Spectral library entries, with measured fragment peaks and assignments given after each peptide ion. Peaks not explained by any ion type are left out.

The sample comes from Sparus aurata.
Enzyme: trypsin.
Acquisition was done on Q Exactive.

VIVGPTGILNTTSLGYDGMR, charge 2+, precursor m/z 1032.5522
Peak: 1851.917 / 9 "y18", Peak: 1752.854 / 33 "y17", Peak: 1695.832 / 20 "y16", Peak: 1598.772 / 14 "y15", Peak: 1497.729 / 29 "y14",
Peak: 1440.708 / 19 "y13", Peak: 1327.624 / 100 "y12", Peak: 1310.607 / 8 "y12-NH3", Peak: 1197.524 / 9 "y11-NH3", Peak: 1100.495 / 32 "y10",
Peak: 999.450 / 33 "y9", Peak: 926.464 / 11 "y18²⁺", Peak: 898.406 / 21 "y8", Peak: 876.932 / 17 "y17²⁺", Peak: 848.416 / 20 "y16²⁺",
Peak: 811.373 / 12 "y7", Peak: 737.456 / 10 "b8", Peak: 698.289 / 29 "y6", Peak: 624.371 / 13 "b7", Peak: 398.238 / 17 "int(GILN)",
Peak: 369.211 / 8 "int(PTGI)", Peak: 363.179 / 51 "y3", Peak: 355.197 / 15 "int(VGPT)", Peak: 341.217 / 11 "int(ILN)", Peak: 256.128 / 11 "int(GPT)",
Peak: 254.149 / 10 "int(VGP)", Peak: 228.133 / 17 "int(LN)", Peak: 227.174 / 15 "int(IL)", Peak: 216.097 / 11 "int(NT)", Peak: 213.159 / 57 "b2",
Peak: 201.123 / 13 "int(SL)", Peak: 199.180 / 18 "int(IL-CO)", Peak: 199.107 / 10 "int(PT)", Peak: 185.164 / 56 "a2", Peak: 175.118 / 42 "y1",
Peak: 171.112 / 11 "int(GI)", Peak: 158.092 / 8 "y1-NH3", Peak: 155.081 / 15 "int(GP)"
Confidence in the match: 0.90

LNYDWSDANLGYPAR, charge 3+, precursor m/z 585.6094
Peak: 894.358 / 4 "b7", Peak: 861.455 / 4 "y8", Peak: 790.418 / 12 "y7", Peak: 676.375 / 18 "y6", Peak: 563.292 / 100 "y5",
Peak: 506.271 / 17 "y4", Peak: 506.225 / 5 "b4", Peak: 393.139 / 6 "int(NYD)", Peak: 391.196 / 4 "b3", Peak: 343.207 / 45 "y3",
Peak: 326.182 / 20 "y3-NH3", Peak: 302.112 / 4 "int(DW)", Peak: 278.113 / 4 "int(NY)", Peak: 274.118 / 4 "int(WS)", Peak: 274.102 / 5 "int(SDA)",
Peak: 250.118 / 4 "int(NY-CO)", Peak: 246.155 / 5 "y2", Peak: 228.133 / 31 "b2", Peak: 211.107 / 8 "b2-NH3", Peak: 203.066 / 6 "int(SD)",
Peak: 200.139 / 12 "a2", Peak: 187.071 / 4 "int(DA)", Peak: 186.086 / 7 "int(AN)", Peak: 175.118 / 28 "y1", Peak: 172.107 / 13 "y3²⁺",
Peak: 171.112 / 9 "int(LG)", Peak: 169.097 / 6 "int(PA)", Peak: 159.091 / 18 "immonium W", Peak: 159.076 / 5 "int(DA-CO)", Peak: 158.092 / 5 "y1-NH3",
Peak: 143.117 / 8 "int(LG-CO)", Peak: 141.102 / 6 "int(PA-CO)", Peak: 136.075 / 54 "immonium Y"
Confidence in the match: 0.99

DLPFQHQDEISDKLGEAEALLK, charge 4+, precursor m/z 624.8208
Peak: 1273.692 / 4 "y12", Peak: 1071.634 / 2 "y10", Peak: 1004.003 / 3 "y18-NH3²⁺", Peak: 948.482 / 6 "y17²⁺", Peak: 943.540 / 16 "y9",
Peak: 879.953 / 3 "y16²⁺", Peak: 871.446 / 3 "y16-NH3²⁺", Peak: 830.456 / 37 "y8", Peak: 815.924 / 4 "y15²⁺", Peak: 773.437 / 5 "y7",
Peak: 758.410 / 3 "y14²⁺", Peak: 756.716 / 13 "y20³⁺", Peak: 753.328 / 4 "int(PFQHQD)", Peak: 724.368 / 7 "y19³⁺", Peak: 720.347 / 3 "b6-H2O",
Peak: 693.890 / 5 "y13²⁺", Peak: 644.393 / 7 "y6", Peak: 638.300 / 3 "int(PFQHQ)", Peak: 637.349 / 8 "y12²⁺", Peak: 573.357 / 3 "y5",
Peak: 568.040 / 15 "y20⁴⁺+i", Peak: 567.789 / 13 "y20⁴⁺", Peak: 536.320 / 4 "y10²⁺", Peak: 510.243 / 5 "int(PFQH)", Peak: 444.315 / 6 "y4",
Peak: 444.243 / 3 "int(ISDK)", Peak: 373.278 / 3 "y3", Peak: 373.184 / 8 "int(PFQ)", Peak: 331.158 / 3 "int(SDK)", Peak: 313.148 / 3 "int(SDK-H2O)",
Peak: 300.153 / 2 "int(LGE)", Peak: 276.132 / 2 "int(FQ)", Peak: 272.122 / 3 "int(AEA)", Peak: 266.123 / 4 "int(QH)", Peak: 260.195 / 12 "y2",
Peak: 258.107 / 2 "int(GEA)", Peak: 245.127 / 8 "int(PF)", Peak: 244.128 / 4 "int(DK)", Peak: 242.185 / 2 "y2-H2O", Peak: 229.117 / 12 "b2",
Peak: 217.132 / 14 "int(PF-CO)", Peak: 201.122 / 100 "a2", Peak: 201.086 / 3 "int(EA)", Peak: 185.127 / 6 "int(AL)"
Confidence in the match: 0.99

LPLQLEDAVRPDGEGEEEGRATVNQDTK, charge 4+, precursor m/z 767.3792
Peak: 1308.100 / 8 "y24²⁺", Peak: 985.137 / 22 "y27³⁺", Peak: 966.930 / 13 "y18²⁺+i", Peak: 966.425 / 9 "y18²⁺", Peak: 952.787 / 70 "y26³⁺",
Peak: 940.452 / 11 "b26³⁺", Peak: 915.092 / 77 "y25³⁺", Peak: 872.406 / 75 "y24³⁺", Peak: 860.387 / 23 "y16²⁺", Peak: 834.711 / 40 "y23³⁺",
Peak: 791.697 / 18 "y22³⁺", Peak: 753.354 / 23 "y21³⁺", Peak: 739.606 / 81 "y27⁴⁺+2i", Peak: 739.356 / 100 "y27⁴⁺+i", Peak: 739.105 / 59 "y27⁴⁺",
Peak: 696.654 / 6 "y19³⁺", Peak: 696.351 / 6 "int(PLQLED)", Peak: 609.804 / 8 "y11²⁺", Peak: 605.285 / 9 "y5", Peak: 545.284 / 17 "y10²⁺",
Peak: 452.284 / 24 "b4", Peak: 363.185 / 9 "y3", Peak: 339.201 / 44 "int(PLQ)", Peak: 324.227 / 12 "b3", Peak: 248.159 / 94 "y2",
Peak: 230.149 / 12 "y2-H2O", Peak: 211.143 / 75 "b2"
Confidence in the match: 0.99